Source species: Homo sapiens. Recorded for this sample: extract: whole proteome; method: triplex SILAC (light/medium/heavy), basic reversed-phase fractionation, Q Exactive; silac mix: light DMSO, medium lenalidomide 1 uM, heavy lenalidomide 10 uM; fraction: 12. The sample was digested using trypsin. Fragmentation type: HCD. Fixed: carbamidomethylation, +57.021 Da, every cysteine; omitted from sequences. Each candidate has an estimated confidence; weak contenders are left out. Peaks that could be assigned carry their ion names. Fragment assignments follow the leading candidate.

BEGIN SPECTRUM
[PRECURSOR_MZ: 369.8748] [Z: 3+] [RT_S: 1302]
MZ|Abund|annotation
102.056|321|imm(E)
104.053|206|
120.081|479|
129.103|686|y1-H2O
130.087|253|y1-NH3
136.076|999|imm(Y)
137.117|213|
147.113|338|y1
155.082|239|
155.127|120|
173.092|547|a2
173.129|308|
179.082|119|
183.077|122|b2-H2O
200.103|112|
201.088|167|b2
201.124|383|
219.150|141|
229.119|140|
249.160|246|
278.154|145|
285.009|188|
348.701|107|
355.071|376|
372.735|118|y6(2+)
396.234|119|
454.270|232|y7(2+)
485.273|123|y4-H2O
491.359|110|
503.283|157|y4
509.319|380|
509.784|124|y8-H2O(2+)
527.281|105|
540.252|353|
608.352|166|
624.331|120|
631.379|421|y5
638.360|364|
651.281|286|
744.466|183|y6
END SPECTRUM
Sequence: AEYLKEQVK (firm, 99%)
PTMs: none | Theoretical neutral mass: 1106.5972 Da | Precursor error: +4.9 ppm | Bonds covered: 5 of 8 | Protein match: Serine/threonine-protein kinase ULK3 (ULK3, Q6PHR2) | Location: 437-445 | Taxon: Homo sapiens | Observed mass: 1106.603 Da | Residues the ladder does not order: A1-E2, E6-V8